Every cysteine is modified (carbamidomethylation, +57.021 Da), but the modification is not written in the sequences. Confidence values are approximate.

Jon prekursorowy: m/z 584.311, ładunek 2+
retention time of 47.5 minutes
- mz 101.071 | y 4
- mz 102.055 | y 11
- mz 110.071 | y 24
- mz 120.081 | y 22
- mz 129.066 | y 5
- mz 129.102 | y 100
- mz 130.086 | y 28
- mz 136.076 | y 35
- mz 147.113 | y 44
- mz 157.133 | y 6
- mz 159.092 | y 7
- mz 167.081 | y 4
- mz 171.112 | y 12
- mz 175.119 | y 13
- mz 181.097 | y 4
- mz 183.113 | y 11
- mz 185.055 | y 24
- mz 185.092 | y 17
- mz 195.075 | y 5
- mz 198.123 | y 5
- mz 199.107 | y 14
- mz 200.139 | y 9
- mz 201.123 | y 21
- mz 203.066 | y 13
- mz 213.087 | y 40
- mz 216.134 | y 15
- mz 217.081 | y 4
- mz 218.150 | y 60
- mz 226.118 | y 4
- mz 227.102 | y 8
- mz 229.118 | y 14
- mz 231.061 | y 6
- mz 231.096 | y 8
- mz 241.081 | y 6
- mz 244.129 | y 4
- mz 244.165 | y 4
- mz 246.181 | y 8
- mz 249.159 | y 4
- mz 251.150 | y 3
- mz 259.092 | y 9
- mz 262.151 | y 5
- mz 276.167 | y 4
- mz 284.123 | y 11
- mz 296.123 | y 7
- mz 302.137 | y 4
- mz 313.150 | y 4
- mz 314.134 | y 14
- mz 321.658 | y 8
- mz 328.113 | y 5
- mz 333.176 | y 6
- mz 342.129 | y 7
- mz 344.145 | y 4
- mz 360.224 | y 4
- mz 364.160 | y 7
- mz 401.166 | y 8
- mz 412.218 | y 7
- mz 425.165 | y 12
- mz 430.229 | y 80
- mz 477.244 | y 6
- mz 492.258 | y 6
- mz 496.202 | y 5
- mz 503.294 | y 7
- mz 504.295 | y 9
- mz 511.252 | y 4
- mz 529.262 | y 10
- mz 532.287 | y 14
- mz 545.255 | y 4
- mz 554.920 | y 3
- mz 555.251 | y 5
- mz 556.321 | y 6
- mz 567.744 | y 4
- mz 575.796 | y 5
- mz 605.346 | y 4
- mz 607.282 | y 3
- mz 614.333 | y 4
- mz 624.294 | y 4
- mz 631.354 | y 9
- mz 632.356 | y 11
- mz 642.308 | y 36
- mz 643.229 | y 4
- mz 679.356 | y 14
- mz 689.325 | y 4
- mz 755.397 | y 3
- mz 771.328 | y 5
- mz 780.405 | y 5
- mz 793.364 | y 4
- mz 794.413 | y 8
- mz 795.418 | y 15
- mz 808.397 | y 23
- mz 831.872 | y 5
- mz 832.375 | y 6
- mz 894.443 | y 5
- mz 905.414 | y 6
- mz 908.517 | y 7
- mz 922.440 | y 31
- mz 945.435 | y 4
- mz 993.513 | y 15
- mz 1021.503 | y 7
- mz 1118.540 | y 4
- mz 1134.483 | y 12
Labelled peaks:
129.10	y1-H2O
147.11	y1
922.44	b7
130.09	y1-NH3
808.40	b6
120.08	F immonium
993.51	a8
532.29	b4
679.36	b5
102.06	E immonium
504.30	a4
246.18	y2
1021.50	b8
905.41	b7-NH3
894.44	a7
780.41	a6
575.80	parent-NH3++
360.22	y3
511.25	b8++
Shortlist:
1. REFVFENVK: confident, 98%
Modified residues: none; Formula: C54H82N14O15; Intensity explained: 30%; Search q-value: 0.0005; Source protein: Inositol polyphosphate 5-phosphatase OCRL (OCRL, Q01968); Protein's organism: Homo sapiens; Measured neutral mass: 1166.607 Da; Residues whose order the peaks leave open: R1-V4

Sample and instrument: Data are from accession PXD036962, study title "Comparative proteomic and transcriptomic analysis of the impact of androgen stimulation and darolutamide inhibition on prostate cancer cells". The sample originates from Homo sapiens. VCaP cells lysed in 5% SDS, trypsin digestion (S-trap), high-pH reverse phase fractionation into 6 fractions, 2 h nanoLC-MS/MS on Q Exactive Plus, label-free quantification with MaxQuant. Digestion protease: trypsin. Mass spectrometer Q Exactive Plus, fragmentation HCD.